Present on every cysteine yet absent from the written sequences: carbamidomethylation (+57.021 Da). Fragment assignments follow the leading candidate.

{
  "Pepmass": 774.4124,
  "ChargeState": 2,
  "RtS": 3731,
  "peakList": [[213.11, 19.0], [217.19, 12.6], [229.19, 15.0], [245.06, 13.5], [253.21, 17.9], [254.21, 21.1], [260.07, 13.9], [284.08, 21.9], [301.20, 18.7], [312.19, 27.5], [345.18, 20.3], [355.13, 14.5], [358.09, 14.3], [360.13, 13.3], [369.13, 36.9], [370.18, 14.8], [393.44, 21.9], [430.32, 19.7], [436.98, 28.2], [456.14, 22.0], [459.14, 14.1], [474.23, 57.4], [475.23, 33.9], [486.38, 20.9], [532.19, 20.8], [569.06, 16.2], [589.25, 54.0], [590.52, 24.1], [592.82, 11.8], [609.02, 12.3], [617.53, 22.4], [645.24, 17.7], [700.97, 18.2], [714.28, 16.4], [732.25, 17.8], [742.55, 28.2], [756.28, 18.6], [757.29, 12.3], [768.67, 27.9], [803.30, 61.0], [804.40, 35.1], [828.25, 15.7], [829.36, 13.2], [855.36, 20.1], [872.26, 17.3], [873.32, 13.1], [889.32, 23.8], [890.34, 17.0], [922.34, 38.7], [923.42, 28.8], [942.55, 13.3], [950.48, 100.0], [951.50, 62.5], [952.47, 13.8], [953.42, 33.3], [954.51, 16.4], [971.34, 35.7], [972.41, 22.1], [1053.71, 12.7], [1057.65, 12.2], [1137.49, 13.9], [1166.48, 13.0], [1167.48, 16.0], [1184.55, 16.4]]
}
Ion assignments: 260.07 (y2), 430.32 (y4), 742.55 (y8), 942.55 (y10), 1057.65 (y11), 700.97 (y14(2+)), 245.06 (b2), 360.13 (b3), 217.19 (a2)
Putative peptide: FPDMDSIGAAIGILK, 90%
Chemical formula: C70H114N16O21S
Theoretical neutral mass: 1546.8065 Da
Precursor mass error: +2.4 ppm
Explained intensity: 10%
Bonds covered: 8 of 14
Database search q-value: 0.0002
From protein: Cyclic-di-AMP phosphodiesterase GdpP (gdpP, P37484)
Position in protein: 347-361
Precursor neutral mass: 1546.810 Da
Residues whose order the peaks leave open: S6-I7, G8-I11, G12-I13, L14-K15

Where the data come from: The biological source of the sample is Bacillus subtilis subsp. subtilis NCIB 3610 = ATCC 6051 = DSM 10. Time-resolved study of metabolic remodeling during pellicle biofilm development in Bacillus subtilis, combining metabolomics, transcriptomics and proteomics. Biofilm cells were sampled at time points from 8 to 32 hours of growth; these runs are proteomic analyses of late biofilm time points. Sample details: strain: NCIB 3610; material: pellicle biofilm cells; time: 28 h. Proteolysis was carried out with trypsin. These are HCD spectra. The fragment scans are low resolution (about ±0.5 m/z).